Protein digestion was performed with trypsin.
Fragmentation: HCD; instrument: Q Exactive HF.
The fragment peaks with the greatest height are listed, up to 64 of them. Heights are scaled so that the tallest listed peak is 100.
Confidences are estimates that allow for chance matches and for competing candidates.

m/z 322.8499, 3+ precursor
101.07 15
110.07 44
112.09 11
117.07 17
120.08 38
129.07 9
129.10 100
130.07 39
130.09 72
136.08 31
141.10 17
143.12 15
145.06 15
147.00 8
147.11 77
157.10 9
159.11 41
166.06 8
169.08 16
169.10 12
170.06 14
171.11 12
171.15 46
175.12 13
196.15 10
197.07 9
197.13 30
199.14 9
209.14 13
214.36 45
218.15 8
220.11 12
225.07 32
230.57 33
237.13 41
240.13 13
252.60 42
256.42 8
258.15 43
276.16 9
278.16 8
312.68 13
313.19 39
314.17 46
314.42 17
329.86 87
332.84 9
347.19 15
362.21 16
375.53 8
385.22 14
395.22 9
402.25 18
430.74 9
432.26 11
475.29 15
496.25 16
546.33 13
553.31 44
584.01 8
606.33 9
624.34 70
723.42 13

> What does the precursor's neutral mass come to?
It is 965.528 Da, since (m/z − 1.00728) × 3 gives that value.

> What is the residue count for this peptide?
A total of 9 residues.

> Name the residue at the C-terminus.
Lysine (K).

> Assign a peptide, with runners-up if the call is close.
GSVVASYRK
Est. probability: 98%

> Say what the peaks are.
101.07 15 none
110.07 44 none
112.09 11 immonium R-NH3
117.07 17 a2
120.08 38 none
129.07 9 none
129.10 100 y1-H2O
130.07 39 none
130.09 72 y1-NH3
136.08 31 immonium Y
141.10 17 none
143.12 15 none
145.06 15 b2
147.00 8 none
147.11 77 y1
157.10 9 none
159.11 41 none
166.06 8 none
169.08 16 none
169.10 12 none
170.06 14 none
171.11 12 none
171.15 46 none
175.12 13 none
196.15 10 none
197.07 9 none
197.13 30 none
199.14 9 none
209.14 13 none
214.36 45 none
218.15 8 none
220.11 12 none
225.07 32 none
230.57 33 none
237.13 41 none
240.13 13 int. VAS-H2O
252.60 42 none
256.42 8 none
258.15 43 int. VAS
276.16 9 none
278.16 8 none
312.68 13 y5(2+)
313.19 39 none
314.17 46 none
314.42 17 none
329.86 87 none
332.84 9 none
347.19 15 none
362.21 16 y6(2+)
375.53 8 none
385.22 14 none
395.22 9 none
402.25 18 none
430.74 9 none
432.26 11 none
475.29 15 none
496.25 16 none
546.33 13 none
553.31 44 y4
584.01 8 none
606.33 9 y5-H2O
624.34 70 y5
723.42 13 y6

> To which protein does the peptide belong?
Deaminated glutathione amidase (Nit1, Q8VDK1), residues 149 to 157.

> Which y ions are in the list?
y1, y4, y5 and y6.